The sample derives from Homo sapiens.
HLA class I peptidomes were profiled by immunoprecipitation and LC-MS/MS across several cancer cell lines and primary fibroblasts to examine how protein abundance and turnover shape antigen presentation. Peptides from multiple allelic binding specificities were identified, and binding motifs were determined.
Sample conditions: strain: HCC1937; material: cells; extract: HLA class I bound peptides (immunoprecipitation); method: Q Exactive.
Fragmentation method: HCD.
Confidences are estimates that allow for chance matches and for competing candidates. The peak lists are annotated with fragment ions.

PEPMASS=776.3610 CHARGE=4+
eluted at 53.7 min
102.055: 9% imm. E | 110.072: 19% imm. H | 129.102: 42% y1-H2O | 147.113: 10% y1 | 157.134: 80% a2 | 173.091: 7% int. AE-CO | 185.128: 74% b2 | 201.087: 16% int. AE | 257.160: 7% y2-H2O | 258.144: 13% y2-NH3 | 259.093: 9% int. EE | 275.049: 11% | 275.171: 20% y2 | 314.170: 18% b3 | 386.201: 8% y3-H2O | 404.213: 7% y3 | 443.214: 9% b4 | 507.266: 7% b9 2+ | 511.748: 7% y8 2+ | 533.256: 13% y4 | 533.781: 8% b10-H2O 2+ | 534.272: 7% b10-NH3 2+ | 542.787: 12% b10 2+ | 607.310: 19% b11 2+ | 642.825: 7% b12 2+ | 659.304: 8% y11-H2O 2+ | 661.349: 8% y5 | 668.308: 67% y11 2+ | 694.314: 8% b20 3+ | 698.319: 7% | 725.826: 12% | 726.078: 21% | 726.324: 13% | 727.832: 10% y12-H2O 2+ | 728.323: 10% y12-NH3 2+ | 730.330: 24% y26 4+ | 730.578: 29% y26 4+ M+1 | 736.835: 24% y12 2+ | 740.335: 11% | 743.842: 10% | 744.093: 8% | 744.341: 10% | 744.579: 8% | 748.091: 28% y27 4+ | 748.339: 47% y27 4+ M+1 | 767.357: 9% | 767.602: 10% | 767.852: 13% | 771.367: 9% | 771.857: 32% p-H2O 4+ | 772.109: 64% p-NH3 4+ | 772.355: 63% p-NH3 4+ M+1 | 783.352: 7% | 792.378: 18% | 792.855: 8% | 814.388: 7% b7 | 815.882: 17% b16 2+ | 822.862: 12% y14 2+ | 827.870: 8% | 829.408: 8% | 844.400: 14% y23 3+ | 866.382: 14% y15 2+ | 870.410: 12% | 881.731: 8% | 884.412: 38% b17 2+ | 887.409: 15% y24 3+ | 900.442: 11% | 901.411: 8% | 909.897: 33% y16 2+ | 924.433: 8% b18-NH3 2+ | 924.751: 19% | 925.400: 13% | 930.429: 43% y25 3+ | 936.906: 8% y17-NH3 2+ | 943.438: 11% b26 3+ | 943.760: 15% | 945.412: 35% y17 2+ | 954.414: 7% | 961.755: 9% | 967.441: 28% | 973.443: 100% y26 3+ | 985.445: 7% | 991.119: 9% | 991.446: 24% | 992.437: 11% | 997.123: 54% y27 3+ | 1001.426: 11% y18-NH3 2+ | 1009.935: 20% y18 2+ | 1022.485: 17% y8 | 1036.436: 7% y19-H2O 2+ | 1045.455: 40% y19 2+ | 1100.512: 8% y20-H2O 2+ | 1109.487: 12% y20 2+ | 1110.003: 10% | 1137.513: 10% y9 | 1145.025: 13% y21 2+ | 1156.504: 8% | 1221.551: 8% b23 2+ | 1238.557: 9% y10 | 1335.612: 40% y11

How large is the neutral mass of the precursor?
Computed: 3101.415 Da. Method: (m/z − 1.00728) × 4.

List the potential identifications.
LAEEENKAKAEASSGDHPTDTEMKEEQK
How sure: 0.99